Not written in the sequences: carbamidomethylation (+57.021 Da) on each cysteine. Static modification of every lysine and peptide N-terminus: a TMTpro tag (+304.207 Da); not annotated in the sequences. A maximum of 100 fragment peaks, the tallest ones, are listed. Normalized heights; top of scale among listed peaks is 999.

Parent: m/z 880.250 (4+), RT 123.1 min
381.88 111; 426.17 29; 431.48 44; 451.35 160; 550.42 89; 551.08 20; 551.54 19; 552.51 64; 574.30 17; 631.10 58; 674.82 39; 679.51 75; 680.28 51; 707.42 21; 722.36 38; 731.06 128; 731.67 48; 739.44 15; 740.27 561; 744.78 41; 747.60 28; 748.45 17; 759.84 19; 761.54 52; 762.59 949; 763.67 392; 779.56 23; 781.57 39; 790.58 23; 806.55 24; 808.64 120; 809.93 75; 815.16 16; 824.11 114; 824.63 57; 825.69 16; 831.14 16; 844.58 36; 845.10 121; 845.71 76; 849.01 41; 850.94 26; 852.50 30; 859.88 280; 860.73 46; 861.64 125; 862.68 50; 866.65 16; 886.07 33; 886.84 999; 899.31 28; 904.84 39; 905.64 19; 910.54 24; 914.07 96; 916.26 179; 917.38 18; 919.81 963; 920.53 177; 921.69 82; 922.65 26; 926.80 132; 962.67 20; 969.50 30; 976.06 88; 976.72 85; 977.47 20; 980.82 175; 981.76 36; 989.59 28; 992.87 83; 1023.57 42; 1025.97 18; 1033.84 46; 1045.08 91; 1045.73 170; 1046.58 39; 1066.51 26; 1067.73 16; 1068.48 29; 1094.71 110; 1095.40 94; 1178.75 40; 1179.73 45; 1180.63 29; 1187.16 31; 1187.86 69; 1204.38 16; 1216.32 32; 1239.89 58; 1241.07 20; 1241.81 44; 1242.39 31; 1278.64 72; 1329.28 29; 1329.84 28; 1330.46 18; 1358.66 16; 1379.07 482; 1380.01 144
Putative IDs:
1. DVEVLEGKPIYVDCFGNLVPLTK (confidence 0.99)
Modified residues: only the fixed ones | Elemental formula: C143[13C]21H264N30[15N]6O45S | Calculated monoisotopic mass: 3516.9724 Da | Explained intensity: 45% | Bonds covered: 12 of 22 | Precursor neutral mass: 3516.971 Da | Residues whose order the peaks leave open: D1-V4, G7-K8, P9-I10, D13-F15, G16-L18, P20-L21
Interpreted peaks: 886.84 -> y18^3+, 762.59 -> y4, 740.27 -> b8^2+, 1379.07 -> b19^2+, 763.67 -> y4 isotope, 451.35 -> y1, 926.80 -> b11^2+, 861.64 -> y5, 845.10 -> b10^2+, 381.88 -> y4^2+, 976.06 -> b12^2+, 552.51 -> y2, 862.68 -> y5 isotope, 1187.16 -> b15^2+, 1329.28 -> b18^2+, 989.59 -> b6, 747.60 -> b4, 748.45 -> b4 isotope

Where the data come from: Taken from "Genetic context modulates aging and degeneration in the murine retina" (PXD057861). The analysed material came from Mus musculus. The digestion used trypsin. Spectra were acquired by CID fragmentation; the instrument was Orbitrap Eclipse. MS2 resolution: low (0.5 m/z tolerance).